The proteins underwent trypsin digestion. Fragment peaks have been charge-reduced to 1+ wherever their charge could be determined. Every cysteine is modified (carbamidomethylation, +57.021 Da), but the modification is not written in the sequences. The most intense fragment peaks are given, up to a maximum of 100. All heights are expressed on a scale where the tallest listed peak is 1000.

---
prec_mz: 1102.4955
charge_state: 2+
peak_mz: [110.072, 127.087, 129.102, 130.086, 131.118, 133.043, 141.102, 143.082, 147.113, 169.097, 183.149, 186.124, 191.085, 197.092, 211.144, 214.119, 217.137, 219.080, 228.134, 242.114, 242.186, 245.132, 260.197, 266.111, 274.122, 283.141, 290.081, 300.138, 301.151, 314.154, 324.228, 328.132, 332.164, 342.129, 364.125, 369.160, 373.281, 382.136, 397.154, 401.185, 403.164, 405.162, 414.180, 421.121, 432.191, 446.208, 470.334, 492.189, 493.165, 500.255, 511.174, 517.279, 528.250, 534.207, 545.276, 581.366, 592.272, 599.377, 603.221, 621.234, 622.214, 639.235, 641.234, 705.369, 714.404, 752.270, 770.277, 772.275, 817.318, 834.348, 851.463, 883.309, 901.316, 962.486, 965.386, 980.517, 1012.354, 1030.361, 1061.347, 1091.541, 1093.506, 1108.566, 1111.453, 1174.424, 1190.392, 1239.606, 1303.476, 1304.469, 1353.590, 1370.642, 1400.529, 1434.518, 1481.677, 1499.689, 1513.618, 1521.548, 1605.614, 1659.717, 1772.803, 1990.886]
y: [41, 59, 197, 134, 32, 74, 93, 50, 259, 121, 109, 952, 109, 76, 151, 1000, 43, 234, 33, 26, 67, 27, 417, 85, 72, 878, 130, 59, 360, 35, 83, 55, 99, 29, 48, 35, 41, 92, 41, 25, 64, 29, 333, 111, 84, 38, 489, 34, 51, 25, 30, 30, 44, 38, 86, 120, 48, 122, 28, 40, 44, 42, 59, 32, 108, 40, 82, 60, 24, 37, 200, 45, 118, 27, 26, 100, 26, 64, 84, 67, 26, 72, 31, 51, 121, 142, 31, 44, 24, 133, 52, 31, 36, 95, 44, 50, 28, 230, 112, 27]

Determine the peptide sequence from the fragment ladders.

Precursor m/z 1102.4955, charge 2+, neutral mass 2202.976 Da.

The y ladder begins at 19.018 (water plus a proton) and is read from the C-terminus:
y1 147.113: +128.095 = K
y2 260.197: +113.084 = L/I
y3 373.281: +113.084 = L/I
y4 470.334: +97.053 = P
y5 599.377: +129.043 = E
y6 714.404: +115.027 = D
y7 851.463: +137.059 = H
y9 1108.566: +257.103 = a gap that fits A + W, or C(+57.02) + P, or E + Q (order open)
y10 1239.606: +131.040 = M
y11 1370.642: +131.036 = M
y12 1499.689: +129.047 = E
y13 1659.717: +160.028 = C(+57.02)
y14 1772.803: +113.086 = L/I
y16 1990.886: +218.083 = a gap that fits A + M(+15.99), or M + S (order open)
Delta (MH+ - last y): 213.10 = a gap that fits N + V (order open)

In the b series, reading runs from the N-terminus and begins at a proton (1.007):
b2 214.119: +213.112 = a gap that fits G + R, or N + V (order open)
b3 301.151: +87.032 = S
b4 432.191: +131.040 = M
b5 545.276: +113.085 = L/I
b7 834.348: +289.072 = a gap that fits C(+57.02) + E (order open)
b8 965.386: +131.038 = M
b? 1605.614: +640.228 = a gap of unknown composition

Partial sequence: <gap 213.112>SMLCEMM<gap 257.103>HDEPLLK. L is written for L/I.

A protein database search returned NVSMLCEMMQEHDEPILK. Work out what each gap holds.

NV weighs 213.111, for the gap of 213.112.
QE weighs 257.101, for the gap of 257.103.
The peptide's calculated mass is 2202.978 Da.

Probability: 0.99
Fragment annotation: 214.12 [b2+]; 186.12 [a2+]; 283.14 [b3-H2O+]; 470.33 [y4+]; 260.20 [y2+]; 301.15 [b3+]; 414.18 [b4-H2O+]; 147.11 [y1+]; 219.08 [int SM]; 1659.72 [y13+]; 851.46 [y7+]; 129.10 [y1-H2O+]; 211.14 [int PI]; 1239.61 [y10+]; 130.09 [y1-NH3+]; 1370.64 [y11+]; 290.08 [int CE]; 599.38 [y5+]; 581.37 [y5-H2O+]; 1772.80 [y14+]; 421.12 [int CEM]; 183.15 [int PI-CO]; 191.09 [int SM-CO]; 714.40 [y6+]; 332.16 [int SML]; 1499.69 [y12+]; 382.14 [int EHD]; 545.28 [b5+]; 432.19 [b4+]; 324.23 [int PIL]; 197.09 [b2-NH3+]; 133.04 [Imm-C(cam)]; 1108.57 [y9+]; 274.12 [int LC]; 1091.54 [y9-NH3+]; 242.19 [y2-H2O+]; 403.16 [int LCE]; 364.13 [int EHD-H2O]; 528.25 [b5-NH3+]; 217.14 [int ML-CO]; 110.07 [Imm-H]; 373.28 [y3+]; 534.21 [int MLCE]; 834.35 [b7+]; 1481.68 [y12-H2O+]; 314.15 [int SML-H2O]; 517.28 [a5+]; 342.13 [int DEP]; 405.16 [int MLC]; 1605.61 [b13+]; 1990.89 [y16+]; 245.13 [int ML]; 962.49 [y8-H2O+]; 965.39 [b8+]; 817.32 [b7-NH3+]